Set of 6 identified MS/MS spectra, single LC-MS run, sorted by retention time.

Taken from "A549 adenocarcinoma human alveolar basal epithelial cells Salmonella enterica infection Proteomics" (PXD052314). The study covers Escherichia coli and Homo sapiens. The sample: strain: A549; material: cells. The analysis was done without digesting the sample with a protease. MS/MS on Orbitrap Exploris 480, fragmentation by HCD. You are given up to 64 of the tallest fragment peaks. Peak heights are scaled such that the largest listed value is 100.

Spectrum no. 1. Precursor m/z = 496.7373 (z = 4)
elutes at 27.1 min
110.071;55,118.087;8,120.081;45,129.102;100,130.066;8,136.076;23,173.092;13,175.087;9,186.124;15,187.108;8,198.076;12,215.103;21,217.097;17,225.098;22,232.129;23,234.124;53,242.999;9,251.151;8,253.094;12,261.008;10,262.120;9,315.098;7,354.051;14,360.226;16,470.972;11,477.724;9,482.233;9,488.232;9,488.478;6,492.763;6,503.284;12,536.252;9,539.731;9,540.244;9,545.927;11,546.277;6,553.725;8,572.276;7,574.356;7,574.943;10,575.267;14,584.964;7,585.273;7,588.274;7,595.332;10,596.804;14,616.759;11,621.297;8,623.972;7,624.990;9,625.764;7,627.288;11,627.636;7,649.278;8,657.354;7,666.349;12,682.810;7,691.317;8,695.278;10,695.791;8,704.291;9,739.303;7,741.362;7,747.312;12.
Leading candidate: NFSHGTHEYHAETIKNV - strong
Calculated monoisotopic mass: 1982.9235 Da | Bond coverage: 7 of 16 | From protein: Pyruvate kinase PKM (PKM, P14618) | Location: 75-91 | Neutral mass: 1982.920 Da
Peak labels: y1 +V 118.087, y2 +N 232.129, y3 +K 360.226, y5 +TI 574.356, y14³⁺ 545.927, y15³⁺ +S 574.943, y16³⁺ +F 623.972, b2 +NF 262.120, y2-NH3 215.103, y13-NH3²⁺ 741.362, b13-H2O²⁺ 747.312, a2 234.124, imm H 110.071, imm F 120.081, imm Y 136.076

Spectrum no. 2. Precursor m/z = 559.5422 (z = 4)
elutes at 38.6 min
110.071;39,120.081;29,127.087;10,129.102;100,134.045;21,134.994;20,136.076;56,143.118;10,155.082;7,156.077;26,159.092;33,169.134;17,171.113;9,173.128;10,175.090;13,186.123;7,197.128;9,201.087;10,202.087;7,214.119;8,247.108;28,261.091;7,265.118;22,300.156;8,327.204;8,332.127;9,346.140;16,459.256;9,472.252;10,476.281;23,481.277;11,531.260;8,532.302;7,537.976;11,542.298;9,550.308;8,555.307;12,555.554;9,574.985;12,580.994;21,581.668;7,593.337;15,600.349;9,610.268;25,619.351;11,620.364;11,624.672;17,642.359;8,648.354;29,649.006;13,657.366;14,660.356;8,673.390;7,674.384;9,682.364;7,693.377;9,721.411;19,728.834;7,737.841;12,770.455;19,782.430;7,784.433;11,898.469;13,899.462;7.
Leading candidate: EYAMEAVKQGSATVGLKSKTH - very strong
Calculated monoisotopic mass: 2234.1365 Da | Bond coverage: 12 of 20 | From protein: Proteasome subunit alpha type-1 (PSMA1, P25786) | Location: 23-43 | Neutral mass: 2234.140 Da
Peak labels: y1 +H 156.077, y4 +SKT 472.252, y5 +K 600.349, y7 +GL 770.455, y12²⁺ 593.337, y13²⁺ +Q 657.366, y14²⁺ +K 721.411, y14³⁺ 481.277, y16³⁺ +AV 537.976, y17³⁺ +E 580.994, y18³⁺ +M 624.672, y19³⁺ +A 648.354, b19³⁺ 660.356, b3-H2O 346.140, a2 265.118, int EAV 300.156, int AME 332.127, imm H 110.071, imm Y 136.076

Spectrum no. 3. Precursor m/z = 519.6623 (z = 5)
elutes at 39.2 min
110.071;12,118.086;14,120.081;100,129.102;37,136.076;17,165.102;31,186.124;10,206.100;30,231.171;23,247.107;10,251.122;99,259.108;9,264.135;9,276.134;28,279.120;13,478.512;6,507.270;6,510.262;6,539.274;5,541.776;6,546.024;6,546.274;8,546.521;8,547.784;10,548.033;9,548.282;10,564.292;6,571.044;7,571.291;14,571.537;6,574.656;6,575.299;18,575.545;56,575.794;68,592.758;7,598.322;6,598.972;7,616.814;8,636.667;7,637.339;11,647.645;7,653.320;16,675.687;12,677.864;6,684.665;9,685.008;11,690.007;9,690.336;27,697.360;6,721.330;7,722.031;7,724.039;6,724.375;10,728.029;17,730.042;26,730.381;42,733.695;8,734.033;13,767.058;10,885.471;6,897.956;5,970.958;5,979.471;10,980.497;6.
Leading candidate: MFQYDSTHGKFHGTVKAENGKLV - strong
Calculated monoisotopic mass: 2593.2747 Da | Bond coverage: 7 of 22 | From protein: Glyceraldehyde-3-phosphate dehydrogenase (GAPDH, P04406) | Location: 46-68 | Neutral mass: 2593.275 Da
Peak labels: y1 +V 118.086, y2 +L 231.171, y16³⁺ 574.656, y18³⁺ +ST 637.339, y19³⁺ +D 675.687, y20³⁺ +Y 730.042, b2 +MF 279.120, a2 251.122, imm H 110.071, imm F 120.081, imm Y 136.076, y20³⁺ iso1 730.381

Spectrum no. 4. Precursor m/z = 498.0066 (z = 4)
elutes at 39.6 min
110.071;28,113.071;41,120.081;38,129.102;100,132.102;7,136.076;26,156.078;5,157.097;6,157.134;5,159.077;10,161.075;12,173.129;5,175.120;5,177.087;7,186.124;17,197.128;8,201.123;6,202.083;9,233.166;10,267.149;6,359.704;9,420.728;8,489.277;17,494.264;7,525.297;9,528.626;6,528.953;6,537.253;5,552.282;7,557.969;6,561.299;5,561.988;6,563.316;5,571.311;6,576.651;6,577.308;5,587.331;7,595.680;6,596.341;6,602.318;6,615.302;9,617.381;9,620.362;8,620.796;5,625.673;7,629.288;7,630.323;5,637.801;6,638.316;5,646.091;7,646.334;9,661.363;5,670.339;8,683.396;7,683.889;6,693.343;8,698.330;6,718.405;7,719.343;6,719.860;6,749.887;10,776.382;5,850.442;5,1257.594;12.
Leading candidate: GVNHEKYDNSLKIISNAS - strong
Calculated monoisotopic mass: 1987.9963 Da | Bond coverage: 5 of 17 | From protein: Glyceraldehyde-3-phosphate dehydrogenase (GAPDH, P04406) | Location: 134-151 | Neutral mass: 1987.997 Da
Peak labels: y2 +AS 177.087, b2 +GV 157.097, b11 1257.594, b12²⁺ +K 693.343, b13²⁺ +I 749.887, y2-H2O 159.077, a2 129.102, imm H 110.071, imm Y 136.076

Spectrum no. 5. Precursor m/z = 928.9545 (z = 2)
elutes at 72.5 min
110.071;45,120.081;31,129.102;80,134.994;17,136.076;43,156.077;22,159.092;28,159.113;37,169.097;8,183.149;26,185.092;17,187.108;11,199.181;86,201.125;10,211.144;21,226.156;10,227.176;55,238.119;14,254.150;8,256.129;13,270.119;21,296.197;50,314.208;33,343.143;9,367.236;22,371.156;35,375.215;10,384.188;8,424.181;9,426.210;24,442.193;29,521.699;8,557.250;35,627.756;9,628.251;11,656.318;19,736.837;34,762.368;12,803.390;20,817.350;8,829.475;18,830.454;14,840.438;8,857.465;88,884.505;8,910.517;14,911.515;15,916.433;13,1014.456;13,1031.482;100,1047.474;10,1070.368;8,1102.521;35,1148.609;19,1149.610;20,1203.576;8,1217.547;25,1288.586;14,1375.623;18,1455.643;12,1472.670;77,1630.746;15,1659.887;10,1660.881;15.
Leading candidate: IISAPSADAPMFVMGVNH - very strong
Calculated monoisotopic mass: 1855.8961 Da | Bond coverage: 14 of 17 | From protein: Glyceraldehyde-3-phosphate dehydrogenase (GAPDH, P04406) | Location: 120-137 | Neutral mass: 1855.894 Da
Peak labels: y1 +H 156.077, y2 +N 270.119, y4 +GV 426.210, y5 +M 557.250, y6 +V 656.318, y7 +F 803.390, y9 +PM 1031.482, y10 +A 1102.521, y11 +D 1217.547, y12 +A 1288.586, y13 +S 1375.623, y14 +P 1472.670, y14²⁺ 736.837, y16 +SA 1630.746, b2 +II 227.176, b3 +S 314.208, y9-NH3 1014.456, y14-NH3 1455.643, b3-H2O 296.197, b4-H2O 367.236, a2 199.181, int AP 169.097, int PS 185.092, int IS 201.125, int SAP-H2O 238.119, int SAP 256.129, int PSAD 371.156, int PSADA 442.193, imm H 110.071, imm F 120.081

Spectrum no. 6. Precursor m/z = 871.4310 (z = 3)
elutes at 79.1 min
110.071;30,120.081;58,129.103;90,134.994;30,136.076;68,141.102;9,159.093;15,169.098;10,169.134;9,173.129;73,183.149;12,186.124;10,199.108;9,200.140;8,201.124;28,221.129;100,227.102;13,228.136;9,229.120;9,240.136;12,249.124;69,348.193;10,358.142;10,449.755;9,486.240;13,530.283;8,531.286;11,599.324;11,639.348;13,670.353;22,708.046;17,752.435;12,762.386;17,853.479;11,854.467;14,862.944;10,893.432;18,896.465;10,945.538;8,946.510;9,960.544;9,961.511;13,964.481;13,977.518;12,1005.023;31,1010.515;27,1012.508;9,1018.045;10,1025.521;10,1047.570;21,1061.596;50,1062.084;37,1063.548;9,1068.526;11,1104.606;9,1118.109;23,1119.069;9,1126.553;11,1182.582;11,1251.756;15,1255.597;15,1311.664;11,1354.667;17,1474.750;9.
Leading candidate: TFVETESVRYVYQPMEKLYMV - strong
Calculated monoisotopic mass: 2611.2702 Da | Bond coverage: 8 of 20 | From protein: Coatomer subunit delta (ARCN1, P48444) | Location: 47-67 | Neutral mass: 2611.271 Da
Peak labels: y8 1010.515, y17²⁺ 1068.526, b2 +TF 249.124, b3 +V 348.193, b8 893.432, b11 +RYV 1311.664, b12 +Y 1474.750, b19²⁺ 1182.582, a2 221.129, int PMEK 486.240, int PMEKL 599.324, int PMEKLY 762.386, imm F 120.081, imm Y 136.076